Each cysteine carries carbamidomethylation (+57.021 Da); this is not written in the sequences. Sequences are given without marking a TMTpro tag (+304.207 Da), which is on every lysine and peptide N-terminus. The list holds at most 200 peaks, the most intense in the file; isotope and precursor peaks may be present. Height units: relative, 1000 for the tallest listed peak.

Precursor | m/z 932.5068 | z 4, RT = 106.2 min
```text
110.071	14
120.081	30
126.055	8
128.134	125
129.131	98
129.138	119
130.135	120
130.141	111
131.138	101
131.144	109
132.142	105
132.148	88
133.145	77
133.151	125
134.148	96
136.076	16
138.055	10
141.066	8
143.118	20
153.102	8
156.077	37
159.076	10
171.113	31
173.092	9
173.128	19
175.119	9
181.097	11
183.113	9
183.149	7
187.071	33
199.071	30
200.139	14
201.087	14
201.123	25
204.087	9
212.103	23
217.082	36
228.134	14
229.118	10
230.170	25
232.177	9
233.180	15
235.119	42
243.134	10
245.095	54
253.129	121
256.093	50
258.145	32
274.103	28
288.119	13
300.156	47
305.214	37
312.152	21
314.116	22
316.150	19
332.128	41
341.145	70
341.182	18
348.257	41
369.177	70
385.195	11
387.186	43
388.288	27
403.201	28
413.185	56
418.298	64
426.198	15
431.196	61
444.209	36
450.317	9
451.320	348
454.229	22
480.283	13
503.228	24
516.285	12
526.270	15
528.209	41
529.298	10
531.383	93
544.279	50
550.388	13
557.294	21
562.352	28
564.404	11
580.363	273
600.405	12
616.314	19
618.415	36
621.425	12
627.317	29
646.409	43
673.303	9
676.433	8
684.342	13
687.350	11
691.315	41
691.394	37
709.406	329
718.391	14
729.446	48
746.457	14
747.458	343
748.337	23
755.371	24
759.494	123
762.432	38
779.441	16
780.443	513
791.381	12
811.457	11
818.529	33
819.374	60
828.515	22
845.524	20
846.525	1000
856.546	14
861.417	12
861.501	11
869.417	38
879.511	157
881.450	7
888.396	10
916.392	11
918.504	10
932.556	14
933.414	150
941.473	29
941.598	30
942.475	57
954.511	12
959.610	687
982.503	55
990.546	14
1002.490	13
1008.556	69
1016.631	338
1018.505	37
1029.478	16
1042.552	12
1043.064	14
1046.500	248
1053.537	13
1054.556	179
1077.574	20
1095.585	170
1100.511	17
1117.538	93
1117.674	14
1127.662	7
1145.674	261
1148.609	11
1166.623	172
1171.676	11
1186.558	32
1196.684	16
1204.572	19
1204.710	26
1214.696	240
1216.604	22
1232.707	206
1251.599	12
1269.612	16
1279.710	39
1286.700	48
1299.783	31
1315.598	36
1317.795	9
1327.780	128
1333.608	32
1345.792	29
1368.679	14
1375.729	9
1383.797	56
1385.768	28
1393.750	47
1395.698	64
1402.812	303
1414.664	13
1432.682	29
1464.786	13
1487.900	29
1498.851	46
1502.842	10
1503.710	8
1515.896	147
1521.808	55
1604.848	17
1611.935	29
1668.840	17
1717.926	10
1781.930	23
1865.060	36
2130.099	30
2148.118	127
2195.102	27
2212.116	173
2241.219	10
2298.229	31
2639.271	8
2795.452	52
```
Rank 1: LISEVIGESLGIPM[Oxidation]SVLM[Oxidation]GANIASEVAEEK (0.99)
Molecular formula: C150[13C]14H278N34[15N]4O54S2
Precursor error: +0.3 ppm
Matched intensity: 73%
Bond coverage: 26 of 29
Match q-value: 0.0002
Taxon: Rattus norvegicus
Neutral mass: 3725.998 Da
Order taken from the database: P13-V16
Matched peaks: y1 +K 451.320; y2 +E 580.363; y3 +E 709.406; y4 +A 780.443; y5 +V 879.511; y6 +E 1008.556; y7 +S 1095.585; y8 +A 1166.623; y9 +I 1279.710; y10 +N 1393.750; y11 +A 1464.786; y12 +G 1521.808; y13 +M[Oxidation] 1668.840; y14 +L 1781.930; y18 2212.116; b1 +L 418.298; b2 +I 531.383; b3 +S 618.415; b4 +E 747.458; b5 +V 846.525; b6 +I 959.610; b7 +G 1016.631; b8 +E 1145.674; b9 +S 1232.707; b10 +L 1345.792; b11 +G 1402.812; b12 +I 1515.896; y2-H2O 562.352; y3-H2O 691.394; y4-H2O 762.432; y5-H2O 861.501; y6-H2O 990.546; y7-H2O 1077.574; y8-H2O 1148.609; y10-H2O 1375.729; y13-CH4SO 1604.848; y14-CH4SO 1717.926; y18-CH4SO 2148.118; y18-NH3 2195.102; b3-H2O 600.405; b4-H2O 729.446; b5-H2O 828.515; b6-H2O 941.598; b8-H2O 1127.662; b9-H2O 1214.696; b10-H2O 1327.780; a5 818.529; a8 1117.674; a9 1204.710; a10 1317.795; a12 1487.900; int AS-H2O 141.066; int IG-CO 143.118; int AS 159.076; int IG 171.113; int AE-CO 173.092; int IS-CO 173.128; int IS-H2O 183.113; int GE 187.071; int SE-H2O 199.071; int NI-CO 200.139; int AE 201.087; int IS 201.123; int SE 217.082; int NI 228.134; int EV 229.118; int PM[Oxidation] 245.095; int GES-H2O 256.093; int SLG 258.145; int GES 274.103; int ASE 288.119; int IGE 300.156; int PM[Oxidation]S-H2O 314.116; int SEV 316.150; int PM[Oxidation]S 332.128; int IGES 387.186; int PM[Oxidation]SV 431.196; int PM[Oxidation]SVL 544.279; int PM[Oxidation]SVLM[Oxidation] 691.315; intact tag 305.214; reporter ion 128.134; reporter ion 129.131; reporter ion 129.138; reporter ion 130.135; reporter ion 130.141; reporter ion 131.138; reporter ion 131.144; reporter ion 132.142; reporter ion 132.148; reporter ion 133.145; reporter ion 133.151; reporter ion 134.148

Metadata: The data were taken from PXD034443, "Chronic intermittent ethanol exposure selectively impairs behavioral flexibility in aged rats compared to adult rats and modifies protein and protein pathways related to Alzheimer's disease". Sampled organism(s): Rattus norvegicus. Conditions of this sample: material: hippocampus; time: aged (70 weeks old at start); tmt mix: ethanol gavage and water gavage rats; fraction: 9. Digestion of the proteins employed trypsin. The peptides were measured on Q Exactive HF.